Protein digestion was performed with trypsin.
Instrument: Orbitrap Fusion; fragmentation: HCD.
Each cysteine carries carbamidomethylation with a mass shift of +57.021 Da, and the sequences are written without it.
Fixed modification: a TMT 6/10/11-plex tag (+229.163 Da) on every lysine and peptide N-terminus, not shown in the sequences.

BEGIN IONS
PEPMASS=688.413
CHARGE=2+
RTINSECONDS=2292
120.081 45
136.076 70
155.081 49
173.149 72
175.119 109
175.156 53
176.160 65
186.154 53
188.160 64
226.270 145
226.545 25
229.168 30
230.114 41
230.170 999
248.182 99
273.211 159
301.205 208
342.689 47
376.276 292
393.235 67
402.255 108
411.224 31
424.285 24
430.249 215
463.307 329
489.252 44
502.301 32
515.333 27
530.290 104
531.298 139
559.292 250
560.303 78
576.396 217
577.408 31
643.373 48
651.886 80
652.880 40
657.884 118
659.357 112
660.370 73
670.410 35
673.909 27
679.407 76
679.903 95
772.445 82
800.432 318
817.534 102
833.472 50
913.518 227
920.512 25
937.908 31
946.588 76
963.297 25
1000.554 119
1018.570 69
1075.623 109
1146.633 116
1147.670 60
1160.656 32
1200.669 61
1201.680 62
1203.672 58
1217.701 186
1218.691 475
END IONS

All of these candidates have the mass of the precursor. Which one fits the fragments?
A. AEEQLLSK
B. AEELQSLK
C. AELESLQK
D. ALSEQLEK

The answer is A.

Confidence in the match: 0.99
Fragment assignments:
230.170: whole tag
463.307: y2
800.432: b5
376.276: y1
559.292: b3
913.518: b6
576.396: y3
430.249: b2
301.205: b1
273.211: a1
531.298: a3
1000.554: b7
1075.623: y7
402.255: a2
817.534: y5
679.903: p-NH3(2+)
946.588: y6
679.407: p-H2O(2+)